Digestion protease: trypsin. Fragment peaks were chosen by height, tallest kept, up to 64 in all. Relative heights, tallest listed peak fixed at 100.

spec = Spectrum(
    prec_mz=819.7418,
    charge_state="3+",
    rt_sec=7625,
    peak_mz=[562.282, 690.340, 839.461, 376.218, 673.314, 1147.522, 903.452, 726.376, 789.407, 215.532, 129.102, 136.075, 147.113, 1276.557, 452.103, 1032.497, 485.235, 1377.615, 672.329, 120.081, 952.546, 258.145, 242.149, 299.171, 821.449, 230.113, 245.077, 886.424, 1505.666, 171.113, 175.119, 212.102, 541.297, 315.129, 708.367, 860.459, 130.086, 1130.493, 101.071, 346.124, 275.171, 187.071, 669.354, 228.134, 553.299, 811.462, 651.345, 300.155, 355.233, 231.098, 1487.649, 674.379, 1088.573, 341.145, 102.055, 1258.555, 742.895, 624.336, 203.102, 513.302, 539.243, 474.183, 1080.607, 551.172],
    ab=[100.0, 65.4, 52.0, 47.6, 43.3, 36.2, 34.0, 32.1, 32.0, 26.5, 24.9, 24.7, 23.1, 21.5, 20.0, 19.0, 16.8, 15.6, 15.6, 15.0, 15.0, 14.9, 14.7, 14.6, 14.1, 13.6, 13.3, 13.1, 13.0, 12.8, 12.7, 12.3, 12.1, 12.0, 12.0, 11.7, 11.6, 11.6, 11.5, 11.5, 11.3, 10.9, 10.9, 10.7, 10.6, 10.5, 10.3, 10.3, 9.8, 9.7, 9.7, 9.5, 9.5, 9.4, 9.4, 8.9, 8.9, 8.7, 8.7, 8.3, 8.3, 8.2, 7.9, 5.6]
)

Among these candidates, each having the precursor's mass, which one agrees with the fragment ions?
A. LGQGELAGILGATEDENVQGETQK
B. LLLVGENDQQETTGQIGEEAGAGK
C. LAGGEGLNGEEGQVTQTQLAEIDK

A - LGQGELAGILGATEDENVQGETQK. b and y ions with a match: 20 for A, 2 for B and 4 for C.

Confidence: very strong
Fragment assignments:
101.071	Q immonium
102.055	E immonium
129.102	y1-18
130.086	y1-17
147.113	y1
171.113	b2
187.071	internal-GE
203.102	internal-TE-28
212.102	internal-TQ-18
228.134	internal-VQ
230.113	internal-TQ
231.098	internal-TE
242.149	internal-LAG
245.077	internal-ED
258.145	y2-17
275.171	y2
299.171	b3
300.155	internal-GEL
315.129	internal-QGE
346.124	internal-TED
355.233	internal-LAGI
376.218	y3
485.235	b5
562.282	y5
651.345	b7-18
669.354	b7
672.329	y6-18
673.314	y6-17
690.340	y6
708.367	b8-18
726.376	b8
789.407	y7
811.462	a9
821.449	b9-18
839.461	b9
886.424	y8-17
903.452	y8
952.546	b10
1032.497	y9
1080.607	b12
1130.493	y10-17
1147.522	y10
1258.555	y11-18
1276.557	y11
1377.615	y12
1487.649	y14-18
1505.666	y14